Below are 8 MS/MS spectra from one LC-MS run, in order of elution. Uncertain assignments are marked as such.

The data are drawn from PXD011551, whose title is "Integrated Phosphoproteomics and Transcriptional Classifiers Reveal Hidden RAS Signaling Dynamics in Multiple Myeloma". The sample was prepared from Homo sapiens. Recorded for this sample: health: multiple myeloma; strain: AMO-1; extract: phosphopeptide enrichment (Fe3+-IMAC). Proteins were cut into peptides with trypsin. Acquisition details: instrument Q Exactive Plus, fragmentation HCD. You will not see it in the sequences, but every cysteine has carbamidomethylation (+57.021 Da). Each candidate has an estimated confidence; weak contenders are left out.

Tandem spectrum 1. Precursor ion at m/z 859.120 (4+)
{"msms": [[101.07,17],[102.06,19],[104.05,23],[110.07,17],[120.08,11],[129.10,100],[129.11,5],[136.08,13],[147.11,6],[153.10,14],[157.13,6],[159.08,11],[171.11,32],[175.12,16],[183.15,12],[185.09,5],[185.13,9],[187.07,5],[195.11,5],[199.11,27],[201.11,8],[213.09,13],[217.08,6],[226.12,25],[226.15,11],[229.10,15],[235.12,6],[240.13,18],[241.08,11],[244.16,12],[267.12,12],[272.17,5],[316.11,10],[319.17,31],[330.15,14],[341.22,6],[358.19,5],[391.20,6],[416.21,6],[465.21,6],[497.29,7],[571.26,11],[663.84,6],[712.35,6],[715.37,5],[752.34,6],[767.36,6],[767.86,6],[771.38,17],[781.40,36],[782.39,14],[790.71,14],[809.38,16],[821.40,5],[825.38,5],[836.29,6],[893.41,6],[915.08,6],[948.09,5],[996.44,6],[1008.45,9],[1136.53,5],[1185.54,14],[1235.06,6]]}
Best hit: TPMYGSQT(ph)PLQDGSRTPHYGSQT(ph)PLHDGSR at M+2, 20%; or TPMYGSQT(ph)PLQDGSRTPHYGS(ph)QTPLHDGSR at M+2, 10%; or TPMYGSQTPLQDGSRT(ph)PHYGSQT(ph)PLHDGSR at M+2, 10%; or TPMYGS(ph)QTPLQDGSRTPHYGSQT(ph)PLHDGSR at M+2, 5%
Localization is not certain.
Observed mass: 3432.451 Da (M+2 peak)
Fragment ions (best match): 101.07 [Q immonium], 104.05 [M immonium], 110.07 [H immonium], 136.08 [Y immonium], 171.11 [a2+], 175.12 [y1+], 199.11 [b2+], 319.17 [y3+], 330.15 [b3+], 391.20 [y7++], 571.26 [y5+], 752.34 [b20+++], 767.36 [y14-H3PO4++], 767.86 [y14-H3PO4++ M+1], 781.40 [y7+], 1008.45 [y18-NH3++], 1136.53 [y11-H3PO4+], 1235.06 [y22-NH3++]

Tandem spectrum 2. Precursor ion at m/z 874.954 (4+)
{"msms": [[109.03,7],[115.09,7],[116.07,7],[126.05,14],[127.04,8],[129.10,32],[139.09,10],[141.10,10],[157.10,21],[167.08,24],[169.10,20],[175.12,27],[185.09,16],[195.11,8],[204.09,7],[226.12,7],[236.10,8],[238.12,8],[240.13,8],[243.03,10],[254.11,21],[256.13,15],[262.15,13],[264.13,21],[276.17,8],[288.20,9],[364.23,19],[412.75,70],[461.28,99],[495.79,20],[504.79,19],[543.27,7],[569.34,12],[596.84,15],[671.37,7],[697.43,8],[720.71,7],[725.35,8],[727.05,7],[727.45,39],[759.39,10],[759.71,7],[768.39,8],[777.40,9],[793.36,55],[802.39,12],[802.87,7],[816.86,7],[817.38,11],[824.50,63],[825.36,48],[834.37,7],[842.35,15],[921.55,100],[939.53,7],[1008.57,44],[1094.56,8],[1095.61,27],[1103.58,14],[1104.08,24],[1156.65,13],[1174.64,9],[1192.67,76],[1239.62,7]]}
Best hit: LREGLKNQS(ph)PTEAEKPASSSLPSSPPPQLLTR at M+1, 80%; or LREGLKNQSPT(ph)EAEKPASSSLPSSPPPQLLTR at M+1, 5%
Localization is not certain.
Observed mass: 3495.787 Da (M+1 peak)
Fragment ions (best match): 141.10 [PA-CO internal], 157.10 [PS-CO internal], 167.08 [PS-H2O internal], 169.10 [PA internal], 175.12 [y1+], 185.09 [PS internal], 195.11 [PP internal], 226.12 [PQ internal], 238.12 [PAS-H2O internal], 256.13 [PAS internal], 276.17 [y2+], 364.23 [y6++], 412.75 [y7++], 461.28 [y8++], 495.79 [y9-H2O++], 543.27 [PASSSL internal], 569.34 [b5+], 596.84 [y11++], 697.43 [b6+], 727.45 [y6+], 768.39 [b14-H3PO4++], 817.38 [b14++], 824.50 [y7+], 921.55 [y8+], 939.53 [b8+], 1008.57 [y9+], 1095.61 [y10+], 1103.58 [b21-H3PO4++], 1104.08 [b21-H3PO4++ M+1], 1174.64 [y11-H2O+], 1192.67 [y11+]

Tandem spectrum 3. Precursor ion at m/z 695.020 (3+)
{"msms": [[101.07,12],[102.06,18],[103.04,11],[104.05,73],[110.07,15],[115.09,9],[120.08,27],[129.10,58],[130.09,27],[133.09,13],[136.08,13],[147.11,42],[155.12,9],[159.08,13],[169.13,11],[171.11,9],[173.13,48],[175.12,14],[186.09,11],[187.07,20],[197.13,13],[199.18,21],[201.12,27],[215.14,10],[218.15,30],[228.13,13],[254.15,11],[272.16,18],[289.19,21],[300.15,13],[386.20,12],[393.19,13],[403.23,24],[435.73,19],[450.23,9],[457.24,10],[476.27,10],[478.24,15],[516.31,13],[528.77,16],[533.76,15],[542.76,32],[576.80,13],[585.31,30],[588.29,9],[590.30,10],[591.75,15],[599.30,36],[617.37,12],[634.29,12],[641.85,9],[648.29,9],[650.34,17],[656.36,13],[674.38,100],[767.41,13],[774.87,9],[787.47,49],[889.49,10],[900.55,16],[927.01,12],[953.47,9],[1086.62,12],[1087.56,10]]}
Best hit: MN(deam)GRKQS(ph)LGELIGTLNAAK at M+1, 90%
Mods: deamidation on N2 and phosphorylation on S7
Bond coverage: 10 of 18
Observed mass: 2082.038 Da (M+1 peak)
Fragment ions: 101.07 [Q immonium], 102.06 [E immonium], 104.05 [M immonium], 129.10 [y1-H2O+], 130.09 [y1-NH3+], 147.11 [y1+], 159.08 [GT internal], 171.11 [LG internal], 186.09 [NA internal], 187.07 [GE internal], 197.13 [TL-H2O internal], 201.12 [y2-NH3+], 215.14 [TL internal], 218.15 [y2+], 228.13 [LN internal], 272.16 [y3-NH3+], 289.19 [y3+], 300.15 [LGE internal], 386.20 [y4-NH3+], 393.19 [b7-H3PO4++], 403.23 [y4+], 478.24 [b9-H3PO4++], 516.31 [y5+], 542.76 [b10-H3PO4++], 588.29 [b5+], 591.75 [b10++], 599.30 [b11-H3PO4++], 648.29 [b11++], 674.38 [y7+], 774.87 [b14-H2O++], 787.47 [y8+], 900.55 [y9+], 927.01 [y18-H3PO4++], 1086.62 [y11+]

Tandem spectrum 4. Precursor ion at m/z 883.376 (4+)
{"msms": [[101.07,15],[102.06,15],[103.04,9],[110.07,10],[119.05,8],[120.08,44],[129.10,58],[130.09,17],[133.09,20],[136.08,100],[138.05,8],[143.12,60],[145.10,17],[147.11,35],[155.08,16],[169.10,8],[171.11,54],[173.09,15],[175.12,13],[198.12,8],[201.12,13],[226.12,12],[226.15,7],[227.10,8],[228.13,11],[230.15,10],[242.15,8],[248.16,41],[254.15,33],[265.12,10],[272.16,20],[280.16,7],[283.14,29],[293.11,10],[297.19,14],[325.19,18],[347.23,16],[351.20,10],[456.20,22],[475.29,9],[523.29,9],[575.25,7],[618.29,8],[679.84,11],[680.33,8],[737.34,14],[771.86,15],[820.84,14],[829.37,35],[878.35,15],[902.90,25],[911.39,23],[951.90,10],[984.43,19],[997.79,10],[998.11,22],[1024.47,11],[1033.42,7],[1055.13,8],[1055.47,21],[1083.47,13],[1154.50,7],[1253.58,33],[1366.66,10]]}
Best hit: VATAPTRYYDDIYFDS(ph)DS(ph)EDEDRAVQVTK at M+1, 99%
Mods: phosphorylation on S16 and phosphorylation on S18
Bond coverage: 9 of 28
Observed mass: 3529.475 Da (M+1 peak)
Fragment ions: 101.07 [Q immonium], 102.06 [E immonium], 120.08 [F immonium], 129.10 [y1-H2O+], 130.09 [y1-NH3+], 136.08 [Y immonium], 143.12 [a2+], 145.10 [AT-CO internal], 147.11 [y1+], 155.08 [AT-H2O internal], 169.10 [AP internal], 171.11 [b2+], 173.09 [AT internal], 201.12 [VT internal], 228.13 [VQ internal], 230.15 [y2-H2O+], 248.16 [y2+], 254.15 [b3-H2O+], 272.16 [b3+], 325.19 [b4-H2O+], 347.23 [y3+], 475.29 [y4+], 523.29 [y9++], 618.29 [b11-H2O++], 679.84 [y12-H3PO4++], 737.34 [y13-H3PO4++], 820.84 [y14-H3PO4++], 878.35 [y15-H3PO4++], 951.90 [y16-H3PO4++], 1033.42 [y17-H3PO4++], 1253.58 [b11+], 1366.66 [b12+]

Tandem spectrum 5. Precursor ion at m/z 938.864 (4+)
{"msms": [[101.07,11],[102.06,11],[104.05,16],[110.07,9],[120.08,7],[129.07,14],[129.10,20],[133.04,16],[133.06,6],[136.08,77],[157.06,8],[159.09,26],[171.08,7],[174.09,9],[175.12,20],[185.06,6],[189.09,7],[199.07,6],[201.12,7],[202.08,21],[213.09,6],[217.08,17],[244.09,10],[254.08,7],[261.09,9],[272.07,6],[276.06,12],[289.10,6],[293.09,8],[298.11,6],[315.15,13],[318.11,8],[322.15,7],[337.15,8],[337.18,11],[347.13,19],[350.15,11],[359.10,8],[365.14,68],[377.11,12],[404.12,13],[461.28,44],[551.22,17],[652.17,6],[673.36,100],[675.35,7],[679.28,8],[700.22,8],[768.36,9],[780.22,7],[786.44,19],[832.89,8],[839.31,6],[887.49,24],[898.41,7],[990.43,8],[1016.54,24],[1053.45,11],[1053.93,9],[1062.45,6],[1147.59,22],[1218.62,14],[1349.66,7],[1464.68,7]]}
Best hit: NSYWQCSECDQAGSS(ph)DMEADMAMETLPDGTKR at M+2, 80%; or NSYWQCSECDQAGS(ph)SDMEADMAMETLPDGTKR at M+2, 15%
Localization is not certain.
Observed mass: 3751.427 Da (M+2 peak)
Fragment ions (best match): 101.07 [Q immonium], 102.06 [E immonium], 104.05 [M immonium], 129.07 [AG internal], 133.04 [C(cam) immonium], 136.08 [Y immonium], 159.09 [W immonium], 174.09 [a2+], 175.12 [y1+], 185.06 [b2-NH3+], 189.09 [SE-CO internal], 199.07 [SE-H2O internal], 202.08 [b2+], 213.09 [PD internal], 217.08 [SE internal], 244.09 [DQ internal], 261.09 [ME internal], 276.06 [CD internal], 289.10 [QC internal], 315.15 [WQ internal], 318.11 [ADM internal], 322.15 [YW-CO internal], 337.15 [a3+], 337.18 [y6++], 347.13 [b3-H2O+], 350.15 [YW internal], 359.10 [CSE-H2O internal], 365.14 [b3+], 377.11 [CSE internal], 404.12 [CDQ internal], 461.28 [y4+], 551.22 [b4+], 673.36 [y6+], 679.28 [b5+], 768.36 [y14++], 786.44 [y7+], 832.89 [y15++], 839.31 [b6+], 887.49 [y8+], 898.41 [y16++], 990.43 [y18-H3PO4++], 1016.54 [y9+], 1062.45 [y20-H3PO4++], 1147.59 [y10+], 1218.62 [y11+], 1349.66 [y12+], 1464.68 [y13+]

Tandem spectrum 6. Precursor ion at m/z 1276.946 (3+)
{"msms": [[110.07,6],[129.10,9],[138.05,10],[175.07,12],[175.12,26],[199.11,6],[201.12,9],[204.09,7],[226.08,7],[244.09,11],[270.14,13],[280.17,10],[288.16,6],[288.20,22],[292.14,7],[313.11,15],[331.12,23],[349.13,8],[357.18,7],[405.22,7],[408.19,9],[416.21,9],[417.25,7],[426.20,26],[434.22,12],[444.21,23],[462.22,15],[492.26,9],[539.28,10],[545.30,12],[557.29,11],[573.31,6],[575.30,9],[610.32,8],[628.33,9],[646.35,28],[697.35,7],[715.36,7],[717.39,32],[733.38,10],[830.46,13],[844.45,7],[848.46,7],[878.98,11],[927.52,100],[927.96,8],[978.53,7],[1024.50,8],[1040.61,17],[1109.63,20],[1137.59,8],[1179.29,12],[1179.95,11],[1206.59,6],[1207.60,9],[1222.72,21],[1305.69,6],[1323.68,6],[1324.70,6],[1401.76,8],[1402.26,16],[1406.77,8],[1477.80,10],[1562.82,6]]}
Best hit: SSSSLLASPGHISVKEPT(ph)PS(ph)IASDIS(ph)LPIATQELR, 20%; or SSSSLLASPGHISVKEPT(ph)PSIAS(ph)DIS(ph)LPIATQELR, 20%; or SSSSLLASPGHISVKEPTPS(ph)IAS(ph)DIS(ph)LPIATQELR, 15%; or SSSSLLASPGHIS(ph)VKEPT(ph)PSIASDIS(ph)LPIATQELR, 10%
Localization is not certain.
Observed mass: 3827.816 Da
Fragment ions (best match): 110.07 [H immonium], 175.07 [b2+], 175.12 [y1+], 201.12 [SL internal], 244.09 [b3-H2O+], 270.14 [SSL-H2O internal], 288.16 [SSL internal], 288.20 [y2+], 292.14 [PGH internal], 331.12 [b4-H2O+], 349.13 [b4+], 405.22 [PGHI internal], 417.25 [y3+], 434.22 [a5+], 444.21 [b5-H2O+], 462.22 [b5+], 492.26 [PGHIS internal], 545.30 [y4+], 557.29 [b6-H2O+], 575.30 [b6+], 628.33 [b7-H2O+], 715.36 [b8-H2O+], 717.39 [y6+], 927.52 [y8+], 1024.50 [b11+], 1040.61 [y9+], 1109.63 [y10-H3PO4+], 1137.59 [b12+], 1207.60 [y10+], 1222.72 [y11-H3PO4+], 1305.69 [b14-H2O+], 1323.68 [b14+], 1562.82 [b16-H2O+]

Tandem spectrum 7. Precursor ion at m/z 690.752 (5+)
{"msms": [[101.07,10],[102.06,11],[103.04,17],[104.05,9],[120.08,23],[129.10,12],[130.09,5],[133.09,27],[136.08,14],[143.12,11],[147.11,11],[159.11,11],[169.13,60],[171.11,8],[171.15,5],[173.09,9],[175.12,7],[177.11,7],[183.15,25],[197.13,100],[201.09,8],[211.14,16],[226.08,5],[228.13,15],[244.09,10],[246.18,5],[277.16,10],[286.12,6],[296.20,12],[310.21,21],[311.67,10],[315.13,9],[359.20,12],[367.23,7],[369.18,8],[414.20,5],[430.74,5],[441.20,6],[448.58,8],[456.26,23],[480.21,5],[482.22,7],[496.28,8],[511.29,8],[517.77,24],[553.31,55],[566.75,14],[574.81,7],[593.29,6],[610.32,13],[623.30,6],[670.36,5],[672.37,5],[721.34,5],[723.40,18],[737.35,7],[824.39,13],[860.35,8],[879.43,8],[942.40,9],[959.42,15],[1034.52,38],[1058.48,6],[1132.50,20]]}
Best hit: ATMAQNENVVVQPVVAENIPVIPLSDS(ph)PPPSR at M+1, 85%
Mods: phosphorylation on S27
Bond coverage: 10 of 31
Observed mass: 3448.724 Da (M+1 peak)
Fragment ions: 101.07 [Q immonium], 102.06 [E immonium], 104.05 [M immonium], 173.09 [b2+], 175.12 [y1+], 277.16 [y5++], 286.12 [b3-H2O+], 296.20 [PVV internal], 310.21 [IPV internal], 311.67 [y6-H3PO4++], 315.13 [AEN internal], 359.20 [y3+], 367.23 [PVVA internal], 369.18 [y7-H3PO4++], 414.20 [VAEN internal], 456.26 [y4+], 496.28 [PVVAE internal], 517.77 [y10-H3PO4++], 553.31 [y5+], 566.75 [y10++], 610.32 [PVVAEN internal], 623.30 [y11++], 672.37 [y13-H3PO4++], 737.35 [y7-H3PO4+], 824.39 [y8-H3PO4+], 860.35 [b8+], 942.40 [b9-NH3+], 959.42 [b9+], 1034.52 [y10-H3PO4+], 1058.48 [b10+], 1132.50 [y10+]

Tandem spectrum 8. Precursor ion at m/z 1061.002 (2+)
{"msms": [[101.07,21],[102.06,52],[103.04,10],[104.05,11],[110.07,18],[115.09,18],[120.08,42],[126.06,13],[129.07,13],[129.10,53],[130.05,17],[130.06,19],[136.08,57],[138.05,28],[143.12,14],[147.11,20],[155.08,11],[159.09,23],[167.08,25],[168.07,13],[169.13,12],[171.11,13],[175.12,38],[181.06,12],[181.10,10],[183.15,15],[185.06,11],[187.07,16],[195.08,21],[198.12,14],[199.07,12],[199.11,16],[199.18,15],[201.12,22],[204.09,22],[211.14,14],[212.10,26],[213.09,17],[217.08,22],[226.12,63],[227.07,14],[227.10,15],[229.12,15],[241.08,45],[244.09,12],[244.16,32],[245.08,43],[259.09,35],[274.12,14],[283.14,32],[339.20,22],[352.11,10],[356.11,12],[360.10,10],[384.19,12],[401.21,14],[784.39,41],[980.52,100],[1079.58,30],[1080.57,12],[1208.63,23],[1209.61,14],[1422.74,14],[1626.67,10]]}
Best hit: SWS(ph)WATLEVPVPTGQPER at M+1, 75%; or S(ph)WSWATLEVPVPTGQPER at M+1, 10%
Localization is not certain.
Observed mass: 2119.989 Da (M+1 peak)
Fragment ions (best match): 101.07 [Q immonium], 102.06 [E immonium], 159.09 [W immonium], 175.12 [y1+], 274.12 [b2+], 283.14 [GQP internal], 384.19 [y3-NH3+], 401.21 [y3+], 784.39 [y7+], 980.52 [y9+], 1079.58 [y10+], 1208.63 [y11+], 1422.74 [y13+]